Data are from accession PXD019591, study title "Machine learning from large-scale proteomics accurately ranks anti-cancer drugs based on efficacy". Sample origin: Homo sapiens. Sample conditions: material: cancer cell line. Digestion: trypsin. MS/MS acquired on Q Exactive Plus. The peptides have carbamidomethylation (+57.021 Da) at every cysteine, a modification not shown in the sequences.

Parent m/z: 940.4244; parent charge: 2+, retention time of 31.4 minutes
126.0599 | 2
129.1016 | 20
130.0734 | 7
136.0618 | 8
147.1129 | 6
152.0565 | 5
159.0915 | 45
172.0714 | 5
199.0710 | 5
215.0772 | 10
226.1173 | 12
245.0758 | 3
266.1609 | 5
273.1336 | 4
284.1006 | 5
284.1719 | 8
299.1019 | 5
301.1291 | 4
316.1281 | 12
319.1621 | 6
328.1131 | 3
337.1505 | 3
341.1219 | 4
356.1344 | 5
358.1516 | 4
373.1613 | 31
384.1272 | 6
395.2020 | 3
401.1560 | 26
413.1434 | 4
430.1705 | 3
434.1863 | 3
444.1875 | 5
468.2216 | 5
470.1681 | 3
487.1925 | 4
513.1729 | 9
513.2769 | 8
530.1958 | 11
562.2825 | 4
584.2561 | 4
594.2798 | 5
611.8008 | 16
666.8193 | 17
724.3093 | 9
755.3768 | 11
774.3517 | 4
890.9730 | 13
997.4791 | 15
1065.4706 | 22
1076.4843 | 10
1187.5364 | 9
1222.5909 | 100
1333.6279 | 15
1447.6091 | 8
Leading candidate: [+43.0058]-GNWEQPQNQNQTQHK - fair, 80%
Explained peaks:
y1+: 147.1129
y2+: 284.1719
y4+: 513.2769
y6+: 755.3768
y8+: 997.4791
y10+: 1222.5909
y10++: 611.8008
b2+: 215.0772
b3+: 401.1560
b4+: 530.1958
y1-H2O+: 129.1016
y2-H2O+: 266.1609
y3-NH3+: 395.2020
y11-NH3+: 1333.6279
y11-H2O++: 666.8193
b3-NH3+: 384.1272
b4-NH3+: 513.1729
a3+: 373.1613
internal-QP: 226.1173
internal-NW-CO: 273.1336
internal-NW: 301.1291
internal-WE: 316.1281
internal-NWE: 430.1705
internal-WEQ: 444.1875
internal-QPQN: 468.2216
W immonium: 159.0915